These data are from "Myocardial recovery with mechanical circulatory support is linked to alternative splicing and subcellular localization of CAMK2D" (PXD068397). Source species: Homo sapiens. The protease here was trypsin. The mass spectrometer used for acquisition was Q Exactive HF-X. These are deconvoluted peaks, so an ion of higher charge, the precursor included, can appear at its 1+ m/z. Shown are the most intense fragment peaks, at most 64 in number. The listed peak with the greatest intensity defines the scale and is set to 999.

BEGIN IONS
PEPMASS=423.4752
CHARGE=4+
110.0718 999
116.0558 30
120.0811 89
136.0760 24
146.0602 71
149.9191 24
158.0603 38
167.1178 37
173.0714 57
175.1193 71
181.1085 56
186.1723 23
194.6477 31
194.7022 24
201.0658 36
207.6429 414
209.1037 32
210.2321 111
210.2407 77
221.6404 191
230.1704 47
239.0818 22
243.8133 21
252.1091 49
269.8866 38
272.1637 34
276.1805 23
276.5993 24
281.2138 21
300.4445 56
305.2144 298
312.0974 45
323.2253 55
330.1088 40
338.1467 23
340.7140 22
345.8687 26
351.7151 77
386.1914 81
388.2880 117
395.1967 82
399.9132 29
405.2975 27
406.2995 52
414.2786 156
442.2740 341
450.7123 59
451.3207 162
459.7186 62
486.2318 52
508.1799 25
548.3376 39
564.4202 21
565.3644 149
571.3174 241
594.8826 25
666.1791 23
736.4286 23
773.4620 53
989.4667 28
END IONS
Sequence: [TMTpro]-HEW[Dioxidation]EAHNK[TMTpro]
Estimated probability: 90%
Mods: a TMTpro tag on the N-terminus, dioxidation on W3 and a TMTpro tag on K8
Calculated mass: 1689.8720 Da
Error: -0.2 ppm
Intensity explained: 62%
Protein match: Spectrin beta chain, non-erythrocytic 1 (SPTBN1, Q01082)
Protein positions: 2208-2215
Precursor neutral mass: 1689.872 Da
Order not fixed by the main ion series: none
Peak labels: 451.3207 (y1+), 565.3644 (y2+), 351.7151 (y3++), 773.4620 (y4+), 442.2740 (b1+), 221.6404 (b1++), 571.3174 (b2+), 395.1967 (b3++), 459.7186 (b4++), 989.4667 (b5+), 548.3376 (y2-NH3+), 386.1914 (b3-H2O++), 450.7123 (b4-H2O++), 486.2318 (b5-H2O++), 414.2786 (a1+), 181.1085 (internal AH-CO), 209.1037 (internal AH), 252.1091 (internal HN), 338.1467 (internal EAH), 110.0718 (immonium H), 305.2144 (tag ion)